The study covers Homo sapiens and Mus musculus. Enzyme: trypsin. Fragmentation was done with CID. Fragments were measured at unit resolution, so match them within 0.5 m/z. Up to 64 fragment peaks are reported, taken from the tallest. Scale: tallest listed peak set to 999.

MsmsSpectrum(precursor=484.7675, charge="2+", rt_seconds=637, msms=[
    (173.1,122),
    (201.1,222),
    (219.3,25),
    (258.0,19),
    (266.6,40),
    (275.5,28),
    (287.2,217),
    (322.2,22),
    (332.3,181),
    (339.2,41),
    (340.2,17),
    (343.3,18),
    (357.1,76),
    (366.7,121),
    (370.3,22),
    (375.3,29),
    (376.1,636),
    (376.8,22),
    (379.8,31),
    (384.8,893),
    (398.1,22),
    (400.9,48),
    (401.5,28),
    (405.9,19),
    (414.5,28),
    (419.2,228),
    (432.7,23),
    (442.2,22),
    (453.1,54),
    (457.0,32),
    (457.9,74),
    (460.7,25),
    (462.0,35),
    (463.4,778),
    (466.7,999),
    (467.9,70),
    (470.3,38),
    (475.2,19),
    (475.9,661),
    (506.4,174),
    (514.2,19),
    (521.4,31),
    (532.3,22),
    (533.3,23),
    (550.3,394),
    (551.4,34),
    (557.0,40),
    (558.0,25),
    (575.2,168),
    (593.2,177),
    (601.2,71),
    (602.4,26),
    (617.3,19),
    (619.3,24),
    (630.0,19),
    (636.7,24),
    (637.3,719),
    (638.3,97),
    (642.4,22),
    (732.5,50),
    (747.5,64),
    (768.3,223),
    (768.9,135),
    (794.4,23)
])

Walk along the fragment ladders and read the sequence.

Precursor m/z 484.7675, charge 2+, neutral mass 967.520 Da.

Reading from the C-terminal end, the y series starts at water plus a proton (19.018):
y1 376.1: +357.1 = K(+229.16)
y2 463.4: +87.3 = S
y3 550.3: +86.9 = S
y4 637.3: +87.0 = S
y5 768.3: +131.0 = M
End of the y ladder to MH+: 200.2 = a gap that fits A + E, or L/I + S, or T + V (order open)

For the b series, read from the N-terminus and start from a proton (1.007):
b2 201.1: +200.1 = a gap that fits A + E, or L/I + S, or T + V (order open)
b3 332.3: +131.2 = M
b4 419.2: +86.9 = S
b6 593.2: +174.0 = tentatively S + S
Last b ion to whole peptide (MH+, less water): 357.3 = K(+229.16)

These steps get as far as (200.1 Da)MSSSK(+229.16), leaving the gaps open.

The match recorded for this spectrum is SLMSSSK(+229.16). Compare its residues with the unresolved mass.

SL accounts for the 200.1 gap (calc. 200.116).
Calculated mass 967.521 Da; observed 967.520 Da.

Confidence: very strong
Peak annotations:
- y5++, 384.8
- y2, 463.4
- y4, 637.3
- p-H2O++, 475.9
- y1, 376.1
- y3, 550.3
- b4, 419.2
- y5, 768.3
- b2, 201.1
- b3, 332.3
- b6, 593.2
- b6-H2O, 575.2
- a2, 173.1
- y4 isotope, 638.3
- y3 isotope, 551.4
- y4-H2O, 619.3
- y3-NH3, 533.3
- y3-H2O, 532.3